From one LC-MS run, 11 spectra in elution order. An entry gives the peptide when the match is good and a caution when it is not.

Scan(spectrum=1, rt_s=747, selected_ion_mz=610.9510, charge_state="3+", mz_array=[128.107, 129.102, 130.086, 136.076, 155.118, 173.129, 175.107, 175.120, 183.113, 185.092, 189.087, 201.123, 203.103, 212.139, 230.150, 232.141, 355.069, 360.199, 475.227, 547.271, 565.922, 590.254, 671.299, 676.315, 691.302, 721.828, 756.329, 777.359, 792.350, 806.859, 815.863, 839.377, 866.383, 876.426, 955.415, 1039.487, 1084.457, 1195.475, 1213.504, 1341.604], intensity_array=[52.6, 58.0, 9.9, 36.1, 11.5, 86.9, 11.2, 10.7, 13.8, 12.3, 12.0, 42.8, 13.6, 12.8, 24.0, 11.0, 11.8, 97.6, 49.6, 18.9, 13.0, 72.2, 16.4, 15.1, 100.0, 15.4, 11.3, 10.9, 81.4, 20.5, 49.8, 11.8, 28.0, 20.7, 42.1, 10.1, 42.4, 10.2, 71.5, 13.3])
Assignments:
| m/z | ion |
|---|---|
| 175.120 | y1 |
| 232.141 | y2 |
| 360.199 | y3 |
| 475.227 | y4 |
| 590.254 | y5 |
| 691.302 | y6 |
| 792.350 | y7 |
| 955.415 | y8 |
| 1084.457 | y9 |
| 1213.504 | y10 |
| 1341.604 | y11 |
| 671.299 | y11++ |
| 721.828 | y12++ |
| 815.863 | y14++ |
| 866.383 | y15++ |
| 201.123 | b2 |
| 876.426 | b8 |
| 1039.487 | b9 |
| 1195.475 | y10-H2O |
| 756.329 | y13-H2O++ |
| 806.859 | y14-H2O++ |
| 183.113 | b2-H2O |
| 173.129 | a2 |
| 175.107 | int(TT-CO) |
| 185.092 | int(TT-H2O) |
| 189.087 | int(TS) |
| 203.103 | int(TT) |
| 212.139 | int(TK-H2O) |
| 230.150 | int(TK) |
| 136.076 | immonium Y |
Possible identities:
- VTTSTKEEYTTDDQGR, secure

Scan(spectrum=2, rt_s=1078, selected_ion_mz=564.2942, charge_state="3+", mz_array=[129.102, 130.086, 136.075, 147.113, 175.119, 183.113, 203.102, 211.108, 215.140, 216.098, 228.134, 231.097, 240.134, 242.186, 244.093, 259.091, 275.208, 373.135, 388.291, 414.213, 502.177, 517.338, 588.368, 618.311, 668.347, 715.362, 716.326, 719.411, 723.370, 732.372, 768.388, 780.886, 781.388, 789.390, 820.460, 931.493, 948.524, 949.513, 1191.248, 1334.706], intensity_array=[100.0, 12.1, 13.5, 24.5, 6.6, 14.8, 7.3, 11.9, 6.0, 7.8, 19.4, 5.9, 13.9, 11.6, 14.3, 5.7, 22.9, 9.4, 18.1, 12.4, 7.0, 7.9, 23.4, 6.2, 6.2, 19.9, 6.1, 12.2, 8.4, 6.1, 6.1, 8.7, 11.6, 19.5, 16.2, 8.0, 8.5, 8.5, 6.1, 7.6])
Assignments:
| m/z | ion |
|---|---|
| 147.113 | y1 |
| 275.208 | y2 |
| 388.291 | y3 |
| 517.338 | y4 |
| 588.368 | y5 |
| 719.411 | y6 |
| 820.460 | y7 |
| 948.524 | y8 |
| 1334.706 | y11 |
| 732.372 | y12++ |
| 789.390 | y13++ |
| 228.134 | b2 |
| 129.102 | y1-H2O |
| 130.086 | y1-NH3 |
| 931.493 | y8-NH3 |
| 723.370 | y12-H2O++ |
| 780.886 | y13-NH3++ |
| 211.108 | b2-NH3 |
| 216.098 | int(NE-CO) |
| 231.097 | int(EE-CO) |
| 242.186 | int(IK) |
| 244.093 | int(NE) |
| 259.091 | int(EE) |
| 373.135 | int(NEE) |
| 502.177 | int(NEEE) |
| 781.388 | y13-NH3++ iso1 |
Possible identities:
- INEEEKQTMAEIKK, secure

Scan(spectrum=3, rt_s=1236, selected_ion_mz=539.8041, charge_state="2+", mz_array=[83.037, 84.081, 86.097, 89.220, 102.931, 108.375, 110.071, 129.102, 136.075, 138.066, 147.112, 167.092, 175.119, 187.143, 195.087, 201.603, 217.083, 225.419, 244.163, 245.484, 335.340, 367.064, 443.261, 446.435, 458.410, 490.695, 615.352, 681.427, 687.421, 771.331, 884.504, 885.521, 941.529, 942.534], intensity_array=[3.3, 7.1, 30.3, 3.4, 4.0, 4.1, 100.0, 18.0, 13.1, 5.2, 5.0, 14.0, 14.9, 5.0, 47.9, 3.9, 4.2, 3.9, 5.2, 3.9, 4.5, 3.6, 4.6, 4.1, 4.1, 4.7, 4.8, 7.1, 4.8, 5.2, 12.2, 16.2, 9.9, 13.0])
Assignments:
| m/z | ion |
|---|---|
| 175.119 | y1 |
| 884.504 | y8 |
| 941.529 | y9 |
| 195.087 | b2 |
| 167.092 | a2 |
| 86.097 | immonium L/I |
| 110.071 | immonium H |
Possible identities:
- HGPTEVVAIR, probable

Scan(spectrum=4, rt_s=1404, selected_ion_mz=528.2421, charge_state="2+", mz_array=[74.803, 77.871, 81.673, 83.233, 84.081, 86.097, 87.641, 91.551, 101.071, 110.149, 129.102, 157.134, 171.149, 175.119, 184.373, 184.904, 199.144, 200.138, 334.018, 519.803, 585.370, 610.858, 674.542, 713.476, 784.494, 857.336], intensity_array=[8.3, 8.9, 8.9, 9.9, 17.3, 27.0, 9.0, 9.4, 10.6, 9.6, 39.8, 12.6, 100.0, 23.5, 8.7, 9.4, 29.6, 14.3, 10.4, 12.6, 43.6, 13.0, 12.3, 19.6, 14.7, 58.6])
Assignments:
| m/z | ion |
|---|---|
| 175.119 | y1 |
| 857.336 | y7 |
| 199.144 | b2 |
| 171.149 | a2 |
| 101.071 | immonium Q |
Possible identities:
- VVGC(+45.99)QQYGR, probable

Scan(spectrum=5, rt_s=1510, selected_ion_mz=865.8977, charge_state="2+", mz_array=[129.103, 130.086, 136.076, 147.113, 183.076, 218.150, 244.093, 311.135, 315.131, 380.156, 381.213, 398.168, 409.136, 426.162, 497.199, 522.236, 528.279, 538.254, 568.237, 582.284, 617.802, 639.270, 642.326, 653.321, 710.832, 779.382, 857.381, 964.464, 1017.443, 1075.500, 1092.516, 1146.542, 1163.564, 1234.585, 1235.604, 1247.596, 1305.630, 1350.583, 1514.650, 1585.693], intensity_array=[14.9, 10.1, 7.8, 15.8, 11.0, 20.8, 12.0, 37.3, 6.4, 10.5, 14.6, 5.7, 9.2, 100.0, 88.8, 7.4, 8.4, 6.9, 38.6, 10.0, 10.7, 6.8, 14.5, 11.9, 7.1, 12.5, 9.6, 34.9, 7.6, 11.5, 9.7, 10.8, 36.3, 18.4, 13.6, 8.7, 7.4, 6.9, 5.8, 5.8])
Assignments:
| m/z | ion |
|---|---|
| 147.113 | y1 |
| 218.150 | y2 |
| 381.213 | y3 |
| 528.279 | y4 |
| 642.326 | y5 |
| 779.382 | y6 |
| 964.464 | y8 |
| 1092.516 | y9 |
| 1163.564 | y10 |
| 582.284 | y10++ |
| 1234.585 | y11 |
| 617.802 | y11++ |
| 1305.630 | y12 |
| 653.321 | y12++ |
| 710.832 | y13++ |
| 183.076 | b2 |
| 311.135 | b3 |
| 426.162 | b4 |
| 497.199 | b5 |
| 568.237 | b6 |
| 639.270 | b7 |
| 1350.583 | b13 |
| 129.103 | y1-H2O |
| 130.086 | y1-NH3 |
| 1075.500 | y9-NH3 |
| 538.254 | y9-NH3++ |
| 1146.542 | y10-NH3 |
| 409.136 | b4-NH3 |
| 398.168 | a4 |
| 857.381 | precursor-NH3++ |
| 244.093 | int(QD) |
| 315.131 | int(AQD) |
| 136.076 | immonium Y |
Possible identities:
- (-17.03)-QAQDAAAQGQHNFYAK, secure

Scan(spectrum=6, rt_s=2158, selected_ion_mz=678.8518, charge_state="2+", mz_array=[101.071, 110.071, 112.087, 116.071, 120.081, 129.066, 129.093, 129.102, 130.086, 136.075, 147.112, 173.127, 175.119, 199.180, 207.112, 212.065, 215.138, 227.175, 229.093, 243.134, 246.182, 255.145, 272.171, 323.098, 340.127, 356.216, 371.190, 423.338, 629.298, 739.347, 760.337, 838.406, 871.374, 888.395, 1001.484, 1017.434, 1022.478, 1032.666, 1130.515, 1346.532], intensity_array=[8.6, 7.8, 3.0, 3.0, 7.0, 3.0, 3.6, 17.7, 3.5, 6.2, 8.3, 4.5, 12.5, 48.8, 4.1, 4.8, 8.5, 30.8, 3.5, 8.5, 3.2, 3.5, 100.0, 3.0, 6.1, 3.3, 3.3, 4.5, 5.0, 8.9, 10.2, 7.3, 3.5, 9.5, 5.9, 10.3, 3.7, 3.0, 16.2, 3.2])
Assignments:
| m/z | ion |
|---|---|
| 175.119 | y1 |
| 272.171 | y2 |
| 629.298 | y5 |
| 760.337 | y6 |
| 888.395 | y7 |
| 1017.434 | y8 |
| 1130.515 | y9 |
| 227.175 | b2 |
| 255.145 | y2-NH3 |
| 871.374 | y7-NH3 |
| 199.180 | a2 |
| 215.138 | int(LE-CO) |
| 243.134 | int(LE) |
| 356.216 | int(ILE) |
| 371.190 | int(LEQ) |
| 101.071 | immonium Q |
| 112.087 | immonium R-NH3 |
Possible identities:
- LILEQMQNDPR, secure

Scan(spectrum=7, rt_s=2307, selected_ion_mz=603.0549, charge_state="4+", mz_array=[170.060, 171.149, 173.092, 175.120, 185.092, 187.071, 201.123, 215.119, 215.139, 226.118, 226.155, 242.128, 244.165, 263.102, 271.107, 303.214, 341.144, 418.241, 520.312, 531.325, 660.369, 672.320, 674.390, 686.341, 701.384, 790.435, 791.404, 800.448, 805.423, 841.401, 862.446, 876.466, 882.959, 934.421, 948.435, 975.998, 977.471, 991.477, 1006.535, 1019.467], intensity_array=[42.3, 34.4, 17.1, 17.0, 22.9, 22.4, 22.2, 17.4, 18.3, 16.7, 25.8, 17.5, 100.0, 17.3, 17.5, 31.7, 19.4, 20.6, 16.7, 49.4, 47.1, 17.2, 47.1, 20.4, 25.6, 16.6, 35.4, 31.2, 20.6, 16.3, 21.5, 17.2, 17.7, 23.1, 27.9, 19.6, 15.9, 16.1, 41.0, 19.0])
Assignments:
| m/z | ion |
|---|---|
| 244.165 | y2 |
| 701.384 | y6 |
| 800.448 | y7 |
| 226.155 | y2-H2O |
Possible identities:
- WTTAGETAGDKDTFKVENLTPK, uncertain

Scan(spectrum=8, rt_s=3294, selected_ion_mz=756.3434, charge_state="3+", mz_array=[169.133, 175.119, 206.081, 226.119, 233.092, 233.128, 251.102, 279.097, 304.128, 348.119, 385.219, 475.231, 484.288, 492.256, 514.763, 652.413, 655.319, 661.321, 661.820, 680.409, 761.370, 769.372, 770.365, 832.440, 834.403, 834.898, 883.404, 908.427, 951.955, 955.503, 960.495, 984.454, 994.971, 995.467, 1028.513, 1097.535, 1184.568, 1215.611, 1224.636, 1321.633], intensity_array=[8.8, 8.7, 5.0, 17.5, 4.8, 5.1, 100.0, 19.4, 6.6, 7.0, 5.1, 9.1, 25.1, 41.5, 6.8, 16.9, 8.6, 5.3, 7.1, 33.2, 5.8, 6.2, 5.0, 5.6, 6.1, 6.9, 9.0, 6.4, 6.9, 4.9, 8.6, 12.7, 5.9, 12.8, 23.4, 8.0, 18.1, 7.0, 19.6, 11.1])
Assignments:
| m/z | ion |
|---|---|
| 175.119 | y1 |
| 492.256 | y4 |
| 655.319 | y5 |
| 883.404 | y7 |
| 984.454 | y8 |
| 1097.535 | y9 |
| 1184.568 | y10 |
| 1321.633 | y11 |
| 661.321 | y11++ |
| 834.403 | y14++ |
| 994.971 | y17++ |
| 279.097 | b2 |
| 475.231 | y4-NH3 |
| 348.119 | b3-H2O |
| 251.102 | a2 |
| 661.820 | y11++ iso1 |
| 834.898 | y14++ iso1 |
| 995.467 | y17++ iso1 |
Possible identities:
- DYSSFFAQHSLTNNYPGYR, secure

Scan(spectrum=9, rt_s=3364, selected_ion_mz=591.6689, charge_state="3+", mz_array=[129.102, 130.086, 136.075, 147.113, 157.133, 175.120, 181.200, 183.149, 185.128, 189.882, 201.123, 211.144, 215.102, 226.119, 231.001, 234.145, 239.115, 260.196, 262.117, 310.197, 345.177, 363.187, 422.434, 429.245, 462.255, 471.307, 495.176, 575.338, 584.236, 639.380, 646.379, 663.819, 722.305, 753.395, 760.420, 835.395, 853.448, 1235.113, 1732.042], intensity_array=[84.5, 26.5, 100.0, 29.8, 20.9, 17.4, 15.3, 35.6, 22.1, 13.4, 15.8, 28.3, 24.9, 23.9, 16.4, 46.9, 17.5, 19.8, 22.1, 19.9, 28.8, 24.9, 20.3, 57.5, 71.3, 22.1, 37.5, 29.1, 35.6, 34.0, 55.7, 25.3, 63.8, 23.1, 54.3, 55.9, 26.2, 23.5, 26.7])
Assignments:
| m/z | ion |
|---|---|
| 147.113 | y1 |
| 234.145 | y2 |
| 363.187 | y3 |
| 462.255 | y4 |
| 575.338 | y5 |
| 646.379 | y6 |
| 760.420 | y7 |
| 429.245 | b4 |
| 639.380 | b6 |
| 129.102 | y1-H2O |
| 130.086 | y1-NH3 |
| 345.177 | y3-H2O |
Possible identities:
- SNKVPLLNFNAIVESK, secure

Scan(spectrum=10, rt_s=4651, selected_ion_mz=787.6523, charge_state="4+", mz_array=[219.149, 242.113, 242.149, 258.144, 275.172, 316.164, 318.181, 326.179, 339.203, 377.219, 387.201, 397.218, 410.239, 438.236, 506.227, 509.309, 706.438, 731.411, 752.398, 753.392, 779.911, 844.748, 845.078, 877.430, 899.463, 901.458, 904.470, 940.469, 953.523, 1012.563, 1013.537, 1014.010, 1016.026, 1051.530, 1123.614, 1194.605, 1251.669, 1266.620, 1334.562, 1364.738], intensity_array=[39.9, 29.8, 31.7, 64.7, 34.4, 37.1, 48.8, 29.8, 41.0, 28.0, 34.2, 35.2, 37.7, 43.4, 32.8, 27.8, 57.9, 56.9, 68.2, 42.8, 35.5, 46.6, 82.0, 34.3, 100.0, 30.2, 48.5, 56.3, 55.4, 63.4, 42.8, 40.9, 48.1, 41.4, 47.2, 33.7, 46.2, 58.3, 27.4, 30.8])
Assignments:
| m/z | ion |
|---|---|
| 275.172 | y2 |
| 438.236 | y3 |
| 752.398 | y7 |
| 899.463 | y8 |
| 1012.563 | y9 |
| 877.430 | y24+++ |
| 258.144 | y2-NH3 |
| 1123.614 | y10-NH3 |
| 318.181 | int(LGF) |
Possible identities:
- LSLGFVGSDFVFHTNVDDGKLFGGTVYQK, uncertain

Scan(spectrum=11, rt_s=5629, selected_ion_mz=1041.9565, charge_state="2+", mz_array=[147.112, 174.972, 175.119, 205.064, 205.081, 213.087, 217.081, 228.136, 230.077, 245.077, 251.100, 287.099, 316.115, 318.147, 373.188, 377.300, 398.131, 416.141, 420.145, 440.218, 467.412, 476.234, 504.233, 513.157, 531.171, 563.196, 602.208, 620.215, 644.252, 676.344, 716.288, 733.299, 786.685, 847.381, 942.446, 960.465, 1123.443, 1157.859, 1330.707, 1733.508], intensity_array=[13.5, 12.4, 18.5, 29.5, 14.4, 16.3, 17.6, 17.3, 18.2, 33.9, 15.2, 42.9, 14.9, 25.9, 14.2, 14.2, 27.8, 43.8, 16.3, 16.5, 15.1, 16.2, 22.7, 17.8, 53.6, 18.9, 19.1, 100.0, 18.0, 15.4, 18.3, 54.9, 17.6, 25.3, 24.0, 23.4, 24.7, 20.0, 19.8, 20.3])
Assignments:
| m/z | ion |
|---|---|
| 205.081 | y2 |
| 563.196 | y6 |
| 620.215 | y7 |
| 733.299 | y8 |
| 1123.443 | y11 |
| 205.064 | b2 |
| 318.147 | b3 |
| 847.381 | b8 |
| 960.465 | b9 |
| 316.115 | y3-H2O |
| 602.208 | y7-H2O |
| 716.288 | b7-H2O |
| 217.081 | int(DT) |
| 228.136 | int(IGG) |
| 230.077 | int(GGD) |
| 245.077 | int(DE) |
| 287.099 | int(GGGD) |
| 373.188 | int(IQM) |
| 504.233 | int(IQMM) |
Possible identities:
- GM(+15.99)IDTEALIQMMIGGGDEDA, probable

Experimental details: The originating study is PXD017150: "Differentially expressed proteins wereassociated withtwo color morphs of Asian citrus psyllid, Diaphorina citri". Sampled organism(s): Diaphorina citri. Protease: trypsin. MS instrument: Q Exactive.